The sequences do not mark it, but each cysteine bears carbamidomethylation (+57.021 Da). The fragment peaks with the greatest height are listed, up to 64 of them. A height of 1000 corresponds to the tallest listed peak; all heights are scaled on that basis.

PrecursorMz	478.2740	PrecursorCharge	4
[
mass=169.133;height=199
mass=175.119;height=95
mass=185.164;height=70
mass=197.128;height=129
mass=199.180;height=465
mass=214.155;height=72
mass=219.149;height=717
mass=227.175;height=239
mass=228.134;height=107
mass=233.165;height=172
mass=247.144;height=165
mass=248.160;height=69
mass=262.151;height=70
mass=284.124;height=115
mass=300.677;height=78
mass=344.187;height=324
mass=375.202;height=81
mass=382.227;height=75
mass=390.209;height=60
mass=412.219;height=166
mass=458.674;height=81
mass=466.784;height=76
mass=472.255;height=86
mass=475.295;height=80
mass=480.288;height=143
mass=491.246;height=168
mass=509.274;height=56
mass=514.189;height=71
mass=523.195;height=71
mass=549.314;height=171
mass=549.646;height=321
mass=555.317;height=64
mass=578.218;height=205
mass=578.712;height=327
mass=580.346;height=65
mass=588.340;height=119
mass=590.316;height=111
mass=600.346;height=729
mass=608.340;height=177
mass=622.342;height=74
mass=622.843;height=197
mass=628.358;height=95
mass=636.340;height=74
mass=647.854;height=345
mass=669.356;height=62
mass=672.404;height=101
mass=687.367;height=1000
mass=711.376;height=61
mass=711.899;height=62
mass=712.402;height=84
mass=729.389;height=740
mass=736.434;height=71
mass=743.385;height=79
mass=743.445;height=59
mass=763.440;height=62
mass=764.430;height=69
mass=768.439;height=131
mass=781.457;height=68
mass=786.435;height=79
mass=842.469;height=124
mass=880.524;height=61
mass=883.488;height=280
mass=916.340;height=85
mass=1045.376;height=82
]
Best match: FVQLKPGEKPVPVDQTK (99%)
Chemical formula: C88H144N22O25
Error: -0.2 ppm
Backbone bonds with an ion: 11 of 16
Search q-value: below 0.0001
Source protein: Mediator of RNA polymerase II transcription subunit 6 (MED6, O75586)
Observed mass: 1909.067 Da
Residues the ladder does not order: P6-K9, D14-Q15, T16-K17
Fragment ions: 219.149 a2+, 247.144 b2+, 248.160 y2+, 284.124 internal-PGE, 344.187 y6++, 375.202 b3+, 412.219 internal-KPGE, 491.246 y4+, 509.274 internal-PGEKP, 555.317 y15+++, 588.340 y16+++, 590.316 y5+, 608.340 internal-PGEKPV, 647.854 y12++, 669.356 y6-H2O+, 687.367 y6+, 711.899 y13++, 712.402 y13++ 13C, 768.439 y14++, 786.435 y7+, 883.488 y8+

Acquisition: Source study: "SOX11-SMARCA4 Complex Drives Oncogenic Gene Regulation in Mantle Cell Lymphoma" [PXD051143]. The biological material was derived from Homo sapiens. Proteins were digested with trypsin. Fragmentation: HCD; instrument: Orbitrap Fusion Lumos.